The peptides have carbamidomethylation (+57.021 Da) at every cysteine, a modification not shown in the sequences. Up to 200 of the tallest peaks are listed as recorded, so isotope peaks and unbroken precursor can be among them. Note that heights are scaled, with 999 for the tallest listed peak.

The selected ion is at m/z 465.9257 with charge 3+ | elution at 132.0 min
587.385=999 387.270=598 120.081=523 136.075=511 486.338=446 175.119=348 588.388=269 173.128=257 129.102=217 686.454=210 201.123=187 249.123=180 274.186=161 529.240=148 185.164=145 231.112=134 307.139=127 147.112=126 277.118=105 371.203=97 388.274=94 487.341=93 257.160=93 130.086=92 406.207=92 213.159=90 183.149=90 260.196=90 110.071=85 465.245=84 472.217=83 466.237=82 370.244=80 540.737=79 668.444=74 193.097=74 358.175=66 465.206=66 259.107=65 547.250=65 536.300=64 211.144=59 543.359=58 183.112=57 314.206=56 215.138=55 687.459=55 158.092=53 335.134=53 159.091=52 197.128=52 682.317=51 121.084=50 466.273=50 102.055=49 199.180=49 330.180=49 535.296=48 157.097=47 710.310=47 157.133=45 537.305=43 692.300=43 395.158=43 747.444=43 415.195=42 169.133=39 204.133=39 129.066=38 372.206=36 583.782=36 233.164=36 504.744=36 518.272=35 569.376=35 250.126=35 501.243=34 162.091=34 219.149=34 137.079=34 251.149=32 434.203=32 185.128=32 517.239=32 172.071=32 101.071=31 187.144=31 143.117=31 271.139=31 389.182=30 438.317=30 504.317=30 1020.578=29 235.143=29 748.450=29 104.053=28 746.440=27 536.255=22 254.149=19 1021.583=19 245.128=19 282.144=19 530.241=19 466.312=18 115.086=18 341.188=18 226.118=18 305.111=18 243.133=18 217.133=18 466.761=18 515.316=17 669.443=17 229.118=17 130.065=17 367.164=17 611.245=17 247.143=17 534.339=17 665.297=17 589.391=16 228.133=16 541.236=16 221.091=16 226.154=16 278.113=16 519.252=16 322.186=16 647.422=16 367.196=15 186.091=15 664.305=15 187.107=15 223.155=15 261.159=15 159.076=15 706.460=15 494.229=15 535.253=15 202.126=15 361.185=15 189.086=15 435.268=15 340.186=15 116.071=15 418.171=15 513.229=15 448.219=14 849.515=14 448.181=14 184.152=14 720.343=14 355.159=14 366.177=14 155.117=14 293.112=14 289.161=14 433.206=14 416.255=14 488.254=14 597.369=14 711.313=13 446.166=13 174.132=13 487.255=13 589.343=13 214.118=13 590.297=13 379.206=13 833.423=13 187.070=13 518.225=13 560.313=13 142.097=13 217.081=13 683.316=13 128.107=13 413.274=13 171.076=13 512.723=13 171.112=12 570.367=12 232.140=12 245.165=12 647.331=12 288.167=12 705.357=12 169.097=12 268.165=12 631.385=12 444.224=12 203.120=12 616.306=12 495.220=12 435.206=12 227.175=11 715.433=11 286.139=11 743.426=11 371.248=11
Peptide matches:
#1 EFVGGGYVTVLVR [99%]
Mods: none
Formula: C65H102N16O18
Precursor error: -0.4 ppm
Share of listed intensity explained: 65%
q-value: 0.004
Precursor neutral mass: 1394.755 Da
Fragment ions: 102.055: a(1); 120.081: imm(F); 121.084: imm(F) iso1; 129.102: int(VG-CO); 136.075: imm(Y); 137.079: imm(Y) iso1; 157.097: int(VG); 158.092: y(1)-NH3; 172.071: int(GGG); 173.128: int(VT-CO); 174.132: int(VT-CO) iso1; 175.119: y(1); 183.112: int(VT-H2O); 185.164: int(VL-CO); 193.097: int(GY-CO); 201.123: int(VT); 202.126: int(VT) iso1; 213.159: int(VL); 214.118: int(VGG); 219.149: int(FV-CO); 221.091: int(GY); 247.143: int(FV); 249.123: a(2); 250.126: a(2) iso1; 257.160: y(2)-NH3; 259.107: b(2)-H2O; 271.139: int(VGGG); 274.186: y(2); 277.118: b(2); 278.113: int(GGY); 314.206: int(TVL); 335.134: int(GGGY); 358.175: b(3)-H2O; 361.185: int(FVGG); 370.244: y(3)-NH3; 371.248: y(3)-NH3 iso1; 387.270: y(3); 388.274: y(3) iso1; 413.274: int(VTVL); 415.195: b(4)-H2O; 416.255: y(7)-H2O(2+); 433.206: b(4); 472.217: b(5)-H2O; 486.338: y(4); 487.341: y(4) iso1; 519.252: a(6); 529.240: b(6)-H2O; 530.241: b(6)-H2O iso1; 547.250: b(6); 569.376: y(5)-H2O; 587.385: y(5); 588.388: y(5) iso1; 589.391: y(5) iso2; 668.444: y(6)-H2O; 669.443: y(6)-H2O iso1; 682.317: a(7); 683.316: a(7) iso1; 686.454: y(6); 687.459: y(6) iso1; 692.300: b(7)-H2O; 710.310: b(7); 711.313: b(7) iso1; 849.515: y(7); 1020.578: y(10); 1021.583: y(10) iso1

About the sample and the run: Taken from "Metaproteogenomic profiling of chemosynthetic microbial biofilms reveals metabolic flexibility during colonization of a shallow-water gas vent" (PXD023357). Sample conditions: organism: microbial mat metagenome (Epsilon- and Gammaproteobacteria); material: filamentous microbial biofilm; setting: shallow-water marine gas vent, about 3 m depth; extract: total protein, Laemmli buffer and urea, in-gel trypsin digest; method: label-free nanoLC-MS/MS, C18, Q Exactive HF, data-dependent acquisition. Digestion of the proteins employed trypsin.